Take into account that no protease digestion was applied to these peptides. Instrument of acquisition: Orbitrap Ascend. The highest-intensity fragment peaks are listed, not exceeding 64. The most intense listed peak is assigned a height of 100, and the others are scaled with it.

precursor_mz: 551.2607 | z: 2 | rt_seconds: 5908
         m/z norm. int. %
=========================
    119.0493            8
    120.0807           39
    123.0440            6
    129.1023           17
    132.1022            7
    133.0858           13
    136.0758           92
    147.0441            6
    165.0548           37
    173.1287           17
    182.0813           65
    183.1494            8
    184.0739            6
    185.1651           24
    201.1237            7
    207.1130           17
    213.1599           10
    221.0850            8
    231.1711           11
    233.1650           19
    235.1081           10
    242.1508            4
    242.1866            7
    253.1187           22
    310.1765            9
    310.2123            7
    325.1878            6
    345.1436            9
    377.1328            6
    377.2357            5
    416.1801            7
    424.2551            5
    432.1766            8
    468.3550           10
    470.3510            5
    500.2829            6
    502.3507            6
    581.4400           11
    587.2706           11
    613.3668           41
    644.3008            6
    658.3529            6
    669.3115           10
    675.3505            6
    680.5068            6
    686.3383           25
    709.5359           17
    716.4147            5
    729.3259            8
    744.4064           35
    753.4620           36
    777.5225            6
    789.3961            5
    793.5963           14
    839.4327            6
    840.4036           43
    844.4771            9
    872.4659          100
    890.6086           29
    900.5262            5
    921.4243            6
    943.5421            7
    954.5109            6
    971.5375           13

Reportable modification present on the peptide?
Negative.

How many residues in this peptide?
A total of 9 residues.

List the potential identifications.
MMNPIVYAY (prob. 0.99)

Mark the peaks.
immonium Y 136.08 | y1 182.08 | y2-H2O 235.11 | y2 253.12 | int(PIV) 310.21 | int(NPI) 325.19 | b3 377.13 | y3 416.18 | int(NPIV) 424.26 | b5 587.27 | b6-NH3 669.31 | b6 686.34 | y7 839.43
Apparently also in the isolation window: VILKLLLKY [z=2] - b2 213.16 | y2 310.18 | b6 680.51 | y6 777.52 | b7 793.60 | y7 890.61